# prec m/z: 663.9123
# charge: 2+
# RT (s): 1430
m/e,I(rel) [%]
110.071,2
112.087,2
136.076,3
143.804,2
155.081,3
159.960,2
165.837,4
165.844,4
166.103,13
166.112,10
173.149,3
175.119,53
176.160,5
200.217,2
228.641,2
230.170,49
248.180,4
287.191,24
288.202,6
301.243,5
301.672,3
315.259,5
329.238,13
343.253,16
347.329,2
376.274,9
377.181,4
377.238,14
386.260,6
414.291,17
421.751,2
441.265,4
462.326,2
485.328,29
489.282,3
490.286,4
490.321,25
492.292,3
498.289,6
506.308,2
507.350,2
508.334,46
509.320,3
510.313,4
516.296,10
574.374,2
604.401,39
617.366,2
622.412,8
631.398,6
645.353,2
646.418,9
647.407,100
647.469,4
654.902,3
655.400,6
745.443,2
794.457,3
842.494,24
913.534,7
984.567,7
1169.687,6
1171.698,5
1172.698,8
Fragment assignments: 376.274 (y1+), 574.374 (y3+), 631.398 (y4+), 745.443 (y5+), 842.494 (y6+), 421.751 (y6++), 913.534 (y7+), 984.567 (y8+), 343.253 (b1+), 414.291 (b2+), 485.328 (b3+), 315.259 (a1+), 654.902 (precursor-H2O++), 655.400 (precursor-NH3++), 230.170 (cleaved tag)
Putative peptide: (tmt)-IAAPNGPTK(tmt)
Posterior probability: 0.99
Mods: a TMT 6/10/11-plex tag on the N-terminus and a TMT 6/10/11-plex tag on K9 | Error: +2.1 ppm | Cleavages seen: 7 of 8 | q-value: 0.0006 | Protein: CoB--CoM heterodisulfide reductase iron-sulfur subunit A family protein (DQK91_00235, A0A6P1ZKR0) | Location: 215-223 | Stretches of unproven order: P7-T8

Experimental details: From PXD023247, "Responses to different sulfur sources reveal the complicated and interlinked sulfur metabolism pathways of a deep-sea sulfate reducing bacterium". The material is from Oceanidesulfovibrio marinus. Sample details: run type: fraction series; strain: CS1; material: cells. Digestion enzyme: trypsin. MS2 spectra: HCD, acquired on Q Exactive Plus.